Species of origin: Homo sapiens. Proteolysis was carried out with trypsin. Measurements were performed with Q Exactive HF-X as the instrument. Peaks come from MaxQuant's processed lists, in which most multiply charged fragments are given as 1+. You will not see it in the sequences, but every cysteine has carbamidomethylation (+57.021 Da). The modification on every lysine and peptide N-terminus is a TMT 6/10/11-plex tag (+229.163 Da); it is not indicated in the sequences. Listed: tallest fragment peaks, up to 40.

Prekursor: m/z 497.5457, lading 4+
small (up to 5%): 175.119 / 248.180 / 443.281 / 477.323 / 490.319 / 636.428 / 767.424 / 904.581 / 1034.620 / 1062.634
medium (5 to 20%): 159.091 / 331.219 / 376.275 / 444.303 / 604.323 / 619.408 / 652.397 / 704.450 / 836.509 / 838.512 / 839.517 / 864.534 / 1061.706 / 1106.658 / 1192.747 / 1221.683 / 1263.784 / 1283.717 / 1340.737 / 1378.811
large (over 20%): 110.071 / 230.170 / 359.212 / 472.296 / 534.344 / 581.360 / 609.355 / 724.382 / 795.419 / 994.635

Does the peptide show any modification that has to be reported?
No.

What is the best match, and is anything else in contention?
1) ELHDAMKGLGTK [high]

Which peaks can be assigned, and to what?
110.071 (immonium H) | 230.170 (whole tag) | 331.219 (a(1)) | 359.212 (b(1)) | 376.275 (y(1)) | 444.303 (a(2)) | 472.296 (b(2)) | 477.323 (y(2)) | 534.344 (y(3)) | 581.360 (a(3)) | 609.355 (b(3)) | 704.450 (y(5)) | 724.382 (b(4)) | 767.424 (a(5)) | 795.419 (b(5)) | 1061.706 (y(6)) | 1192.747 (y(7)) | 1263.784 (y(8)) | 1283.717 (b(7)) | 1340.737 (b(8)) | 1378.811 (y(9))

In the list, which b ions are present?
b1, b2, b3, b4, b5, b7 and b8.